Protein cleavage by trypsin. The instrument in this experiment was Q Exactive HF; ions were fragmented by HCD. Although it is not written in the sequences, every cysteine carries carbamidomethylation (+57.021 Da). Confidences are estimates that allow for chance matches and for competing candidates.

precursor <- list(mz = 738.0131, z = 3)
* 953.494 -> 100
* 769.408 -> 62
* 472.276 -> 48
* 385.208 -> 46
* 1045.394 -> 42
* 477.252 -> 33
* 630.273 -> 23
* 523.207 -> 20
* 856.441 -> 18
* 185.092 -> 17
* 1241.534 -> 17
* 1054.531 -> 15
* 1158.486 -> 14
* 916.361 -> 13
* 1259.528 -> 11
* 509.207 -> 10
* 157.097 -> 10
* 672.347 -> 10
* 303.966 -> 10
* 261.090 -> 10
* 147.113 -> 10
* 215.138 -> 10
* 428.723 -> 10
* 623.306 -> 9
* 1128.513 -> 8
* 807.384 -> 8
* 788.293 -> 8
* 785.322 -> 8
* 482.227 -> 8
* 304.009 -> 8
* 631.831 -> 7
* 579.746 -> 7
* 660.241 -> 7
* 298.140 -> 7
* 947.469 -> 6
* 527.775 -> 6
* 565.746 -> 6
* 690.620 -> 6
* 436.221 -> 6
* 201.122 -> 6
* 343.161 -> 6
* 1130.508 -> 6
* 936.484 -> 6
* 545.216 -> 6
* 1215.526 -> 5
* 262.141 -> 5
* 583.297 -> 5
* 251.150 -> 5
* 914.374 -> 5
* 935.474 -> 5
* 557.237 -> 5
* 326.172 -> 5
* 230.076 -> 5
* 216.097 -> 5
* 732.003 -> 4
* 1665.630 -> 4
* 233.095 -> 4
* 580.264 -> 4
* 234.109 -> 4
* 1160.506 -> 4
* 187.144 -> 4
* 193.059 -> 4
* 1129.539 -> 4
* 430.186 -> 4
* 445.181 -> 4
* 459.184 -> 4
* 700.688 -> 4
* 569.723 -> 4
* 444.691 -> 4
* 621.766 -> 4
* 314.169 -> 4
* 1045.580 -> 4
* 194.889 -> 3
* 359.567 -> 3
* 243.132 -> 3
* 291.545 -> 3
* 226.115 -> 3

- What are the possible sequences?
    MEFHDQQELTPSPAEPLDK | 0.99

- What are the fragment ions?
  147.113: y1
157.097: internal-PS-CO
185.092: internal-PS
187.144: internal-LT-CO
215.138: internal-LT
233.095: a2
243.132: internal-EL
261.090: b2
262.141: y2
298.140: internal-PAE
326.172: internal-PLD
385.208: y7(2+)
428.723: y8(2+)
472.276: y4
477.252: y9(2+)
482.227: internal-PSPAE
509.207: internal-HDQQ
523.207: b8(2+)
527.775: y10(2+)
545.216: b4
579.746: b9(2+)
621.766: b10-NH3(2+)
623.306: internal-PAEPLD
630.273: b10(2+)
660.241: b5
672.347: y6
732.003: p-H2O(3+)
769.408: y7
788.293: b6
856.441: y8
916.361: b7
935.474: y9-H2O
936.484: y9-H2O 13C
953.494: y9
1045.394: b8
1054.531: y10
1158.486: b9
1241.534: b10-H2O
1259.528: b10

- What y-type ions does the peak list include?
  y1, y2, y4, y6, y7, y8, y9 and y10.

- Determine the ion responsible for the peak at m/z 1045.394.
  The peak at m/z 1045.394 is b8: the first 8 residues (MEFHDQQE), charge 1+.

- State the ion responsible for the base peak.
  m/z 953.494: y9, the last 9 residues (PSPAEPLDK), charge 1+.